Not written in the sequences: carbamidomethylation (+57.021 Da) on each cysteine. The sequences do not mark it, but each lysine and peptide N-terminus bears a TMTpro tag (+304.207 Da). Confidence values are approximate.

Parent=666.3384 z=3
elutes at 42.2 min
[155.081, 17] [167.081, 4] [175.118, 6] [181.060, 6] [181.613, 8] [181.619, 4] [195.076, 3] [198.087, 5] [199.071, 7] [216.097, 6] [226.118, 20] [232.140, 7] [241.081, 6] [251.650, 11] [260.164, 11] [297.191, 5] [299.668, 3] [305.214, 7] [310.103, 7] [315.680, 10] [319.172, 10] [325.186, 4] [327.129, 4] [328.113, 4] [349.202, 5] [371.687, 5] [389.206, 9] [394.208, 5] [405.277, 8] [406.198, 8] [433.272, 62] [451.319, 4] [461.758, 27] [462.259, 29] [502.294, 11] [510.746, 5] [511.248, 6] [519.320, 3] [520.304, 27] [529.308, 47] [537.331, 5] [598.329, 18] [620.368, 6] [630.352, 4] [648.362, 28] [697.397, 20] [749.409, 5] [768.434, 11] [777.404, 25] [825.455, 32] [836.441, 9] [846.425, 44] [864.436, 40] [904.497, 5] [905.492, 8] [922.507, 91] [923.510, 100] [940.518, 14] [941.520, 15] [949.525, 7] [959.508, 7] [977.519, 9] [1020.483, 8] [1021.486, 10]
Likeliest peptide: QSQESLPGAVS[Phospho]PLSGR
Estimated probability: 99%
Mods: phosphorylation on S11
Elemental formula: C75[13C]7H139N22[15N]2O31P
Calculated monoisotopic mass: 1995.9951 Da
From protein: Ankyrin repeat domain-containing protein 34A (ANKRD34A, Q69YU3)
Protein positions: 382-397
Residues whose order the peaks leave open: P7-S11, P12-L13
Peak assignments:
155.081,int PG
175.118,y1
198.087,int SQ-H2O
216.097,int SQ
226.118,int PGA
232.140,y2
299.668,y6-H3PO4²⁺
305.214,cleaved tag
319.172,y3
325.186,int PGAV
349.202,y7-H3PO4²⁺
405.277,a1
433.272,b1
461.758,y10-H3PO4²⁺
462.259,y10-H3PO4²⁺ M+1
502.294,b2-H2O
510.746,y10²⁺
511.248,y10²⁺ M+1
520.304,b2
529.308,y5
598.329,y6-H3PO4
620.368,a3
630.352,b3-H2O
648.362,b3
697.397,y7-H3PO4
749.409,a4
768.434,y8-H3PO4
777.404,b4
825.455,y9-H3PO4
836.441,a5
846.425,b5-H2O
864.436,b5
922.507,y10-H3PO4
923.510,y10-H3PO4 M+1
949.525,a6
959.508,b6-H2O
977.519,b6
1020.483,y10

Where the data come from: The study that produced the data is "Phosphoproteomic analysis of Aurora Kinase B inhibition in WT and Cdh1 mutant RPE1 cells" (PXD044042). Species: Homo sapiens. Sample conditions: strain: RPE1; material: cells; tmt mix: wild type and Cdh1 mutant, barasertib and untreated. Protease for the digest: trypsin. The fragmentation method was HCD, and the measurements were made on Orbitrap Eclipse.